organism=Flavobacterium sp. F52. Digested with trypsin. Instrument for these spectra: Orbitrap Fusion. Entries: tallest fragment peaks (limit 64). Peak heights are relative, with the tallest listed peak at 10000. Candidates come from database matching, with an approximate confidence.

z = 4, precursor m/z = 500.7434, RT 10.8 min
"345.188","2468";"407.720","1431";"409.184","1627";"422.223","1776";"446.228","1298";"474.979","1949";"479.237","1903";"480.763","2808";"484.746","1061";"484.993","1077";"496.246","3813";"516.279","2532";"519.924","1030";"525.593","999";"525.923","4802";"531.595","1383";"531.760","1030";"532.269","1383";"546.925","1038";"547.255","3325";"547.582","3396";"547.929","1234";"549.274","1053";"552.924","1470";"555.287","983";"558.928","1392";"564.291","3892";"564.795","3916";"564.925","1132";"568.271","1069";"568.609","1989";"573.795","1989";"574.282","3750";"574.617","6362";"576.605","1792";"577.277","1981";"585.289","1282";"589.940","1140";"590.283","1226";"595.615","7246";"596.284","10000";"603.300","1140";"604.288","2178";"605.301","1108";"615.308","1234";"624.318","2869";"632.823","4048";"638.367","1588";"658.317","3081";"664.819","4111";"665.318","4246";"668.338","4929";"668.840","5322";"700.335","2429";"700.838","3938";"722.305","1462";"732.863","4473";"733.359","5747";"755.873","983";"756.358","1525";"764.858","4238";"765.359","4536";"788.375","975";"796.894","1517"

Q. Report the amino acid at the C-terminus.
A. R, arginine.

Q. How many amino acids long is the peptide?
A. The peptide is 18 residues long.

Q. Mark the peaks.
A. 409.18: y3, 722.31: y6, 496.25: y8^2, 531.76: y9^2, 596.28: y10^2, 664.82: y11^2, 700.34: y12^2, 764.86: y13^2, 552.92: y14^3, 576.61: y15^3, 595.62: y16^3, 345.19: y3-CH4SO, 564.29: y10-CH4SO^2, 632.82: y11-CH4SO^2, 668.34: y12-CH4SO^2, 756.36: y13-NH3^2, 484.75: parent-CH4SO^4, 484.99: parent-CH4SO^4+i, 564.80: y10-CH4SO^2+i, 665.32: y11^2+i, 668.84: y12-CH4SO^2+i, 700.84: y12^2+i, 765.36: y13^2+i

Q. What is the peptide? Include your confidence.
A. {"SKGAQEAHEAIRPTDM(ox)SR": "99%"}

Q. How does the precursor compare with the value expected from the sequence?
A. By calculation the m/z is 500.7458, which means an error of -4.8 ppm.